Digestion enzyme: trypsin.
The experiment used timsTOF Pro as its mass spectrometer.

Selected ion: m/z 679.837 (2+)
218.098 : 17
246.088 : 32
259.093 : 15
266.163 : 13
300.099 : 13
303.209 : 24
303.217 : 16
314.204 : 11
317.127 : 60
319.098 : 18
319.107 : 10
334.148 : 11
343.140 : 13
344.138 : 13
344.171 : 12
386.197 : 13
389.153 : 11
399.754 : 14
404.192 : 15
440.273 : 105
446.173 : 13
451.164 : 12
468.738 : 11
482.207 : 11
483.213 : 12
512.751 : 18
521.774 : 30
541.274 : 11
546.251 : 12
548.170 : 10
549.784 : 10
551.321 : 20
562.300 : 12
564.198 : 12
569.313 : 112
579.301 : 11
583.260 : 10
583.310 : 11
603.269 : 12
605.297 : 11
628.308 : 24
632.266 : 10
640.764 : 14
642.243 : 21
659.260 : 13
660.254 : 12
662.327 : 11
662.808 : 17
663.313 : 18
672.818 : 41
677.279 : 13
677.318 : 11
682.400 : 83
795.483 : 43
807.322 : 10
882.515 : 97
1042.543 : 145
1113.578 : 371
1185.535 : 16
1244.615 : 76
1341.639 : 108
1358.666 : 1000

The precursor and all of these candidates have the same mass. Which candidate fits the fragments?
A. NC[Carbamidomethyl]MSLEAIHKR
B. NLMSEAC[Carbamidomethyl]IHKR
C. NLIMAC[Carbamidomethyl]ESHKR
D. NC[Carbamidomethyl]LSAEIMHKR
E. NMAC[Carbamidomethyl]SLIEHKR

Answer: E
Tally of matched b and y ions: 3 for A, 3 for B, 3 for C, 3 for D and 14 for E.

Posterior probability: 99%
Peak assignments:
303.217,y2
440.273,y3
569.313,y4
682.400,y5
795.483,y6
882.515,y7
1042.543,y8
521.774,y8++
1113.578,y9
1244.615,y10
246.088,b2
317.127,b3
564.198,b5
677.279,b6
300.099,b3-NH3
659.260,b6-H2O
660.254,b6-NH3
218.098,a2
1358.666,precursor
266.163,internal HK
319.107,internal AC[Carbamidomethyl]S